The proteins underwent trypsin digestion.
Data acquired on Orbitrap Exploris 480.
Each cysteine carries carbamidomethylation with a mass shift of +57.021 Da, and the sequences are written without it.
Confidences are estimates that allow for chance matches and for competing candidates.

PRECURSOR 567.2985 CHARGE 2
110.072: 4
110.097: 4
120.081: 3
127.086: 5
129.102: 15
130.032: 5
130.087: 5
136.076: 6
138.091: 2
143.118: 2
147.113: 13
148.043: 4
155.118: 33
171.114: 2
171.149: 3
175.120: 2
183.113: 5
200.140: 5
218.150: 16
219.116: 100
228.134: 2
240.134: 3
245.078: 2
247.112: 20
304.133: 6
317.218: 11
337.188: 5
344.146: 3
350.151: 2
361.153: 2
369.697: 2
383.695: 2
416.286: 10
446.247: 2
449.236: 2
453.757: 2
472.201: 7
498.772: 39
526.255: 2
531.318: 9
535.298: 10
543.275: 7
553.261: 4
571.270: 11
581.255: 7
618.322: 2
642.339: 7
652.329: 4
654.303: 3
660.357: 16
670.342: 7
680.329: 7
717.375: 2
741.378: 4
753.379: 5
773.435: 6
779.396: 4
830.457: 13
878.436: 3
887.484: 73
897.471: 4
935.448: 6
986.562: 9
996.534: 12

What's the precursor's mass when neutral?
1132.582 Da = 2 × (m/z − 1.00728).

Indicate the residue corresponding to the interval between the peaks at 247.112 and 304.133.
Observed difference: 57.021. Matching residue: glycine (G). Residue mass: 57.021.

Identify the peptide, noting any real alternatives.
M(+15.99)VGGIEDVVAK
Estimated probability: 0.99

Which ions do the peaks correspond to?
129.102: y(1)-H2O, 130.087: y(1)-NH3, 143.118: int(GI-CO), 147.113: y(1), 171.114: int(GI), 183.113: b(2)-CH4SO, 200.140: y(2)-H2O, 218.150: y(2), 219.116: a(2), 228.134: int(GGI), 240.134: b(3)-CH4SO, 245.078: int(ED), 247.112: b(2), 304.133: b(3), 317.218: y(3), 344.146: int(EDV), 361.153: b(4), 416.286: y(4), 531.318: y(5), 535.298: precursor-CH4SO(2+), 642.339: y(6)-H2O, 660.357: y(6), 753.379: b(8)-CH4SO, 773.435: y(7), 830.457: y(8), 887.484: y(9), 986.562: y(10)

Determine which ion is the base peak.
The ion a(2) accounts for m/z 219.116: the first 2 residues (MV), charge 1+, minus CO.

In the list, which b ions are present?
b2, b3 and b4.